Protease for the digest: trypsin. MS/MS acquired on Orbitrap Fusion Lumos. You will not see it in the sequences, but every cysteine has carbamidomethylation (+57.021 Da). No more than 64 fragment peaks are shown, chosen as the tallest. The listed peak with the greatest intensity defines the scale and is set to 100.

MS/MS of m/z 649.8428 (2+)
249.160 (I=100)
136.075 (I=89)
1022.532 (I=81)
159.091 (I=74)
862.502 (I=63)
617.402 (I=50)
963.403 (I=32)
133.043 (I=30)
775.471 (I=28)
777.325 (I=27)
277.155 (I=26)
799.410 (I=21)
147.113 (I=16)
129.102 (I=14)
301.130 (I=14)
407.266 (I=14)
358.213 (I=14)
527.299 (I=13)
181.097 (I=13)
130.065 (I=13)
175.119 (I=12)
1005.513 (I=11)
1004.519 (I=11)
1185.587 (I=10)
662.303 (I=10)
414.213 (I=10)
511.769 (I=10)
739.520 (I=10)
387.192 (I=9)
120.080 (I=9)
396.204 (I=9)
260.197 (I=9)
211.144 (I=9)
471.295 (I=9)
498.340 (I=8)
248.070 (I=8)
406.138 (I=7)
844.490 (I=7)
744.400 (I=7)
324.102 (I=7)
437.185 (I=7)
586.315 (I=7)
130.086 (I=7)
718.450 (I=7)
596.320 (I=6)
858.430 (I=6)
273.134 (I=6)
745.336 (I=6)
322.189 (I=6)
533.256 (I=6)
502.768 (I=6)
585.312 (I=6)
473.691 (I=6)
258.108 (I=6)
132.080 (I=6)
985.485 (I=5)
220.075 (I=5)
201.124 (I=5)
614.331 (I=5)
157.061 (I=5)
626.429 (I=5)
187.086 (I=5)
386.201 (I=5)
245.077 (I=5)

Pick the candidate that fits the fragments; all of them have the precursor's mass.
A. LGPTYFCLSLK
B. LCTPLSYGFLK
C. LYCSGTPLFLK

LYCSGTPLFLK, labeled C.

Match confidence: 99%
Interpreted peaks: 147.113 (y1), 260.197 (y2), 407.266 (y3), 617.402 (y5), 718.450 (y6), 775.471 (y7), 862.502 (y8), 1022.532 (y9), 511.769 (y9²⁺), 1185.587 (y10), 277.155 (b2), 437.185 (b3), 129.102 (y1-H2O), 130.086 (y1-NH3), 844.490 (y8-H2O), 1004.519 (y9-H2O), 1005.513 (y9-NH3), 502.768 (y9-H2O²⁺), 249.160 (a2), 211.144 (PL internal), 220.075 (CS-CO internal), 248.070 (CS internal), 324.102 (YC internal), 358.213 (PLF internal), 406.138 (CSGT internal), 471.295 (PLFL internal), 120.080 (immonium F), 133.043 (immonium C(cam)), 136.075 (immonium Y)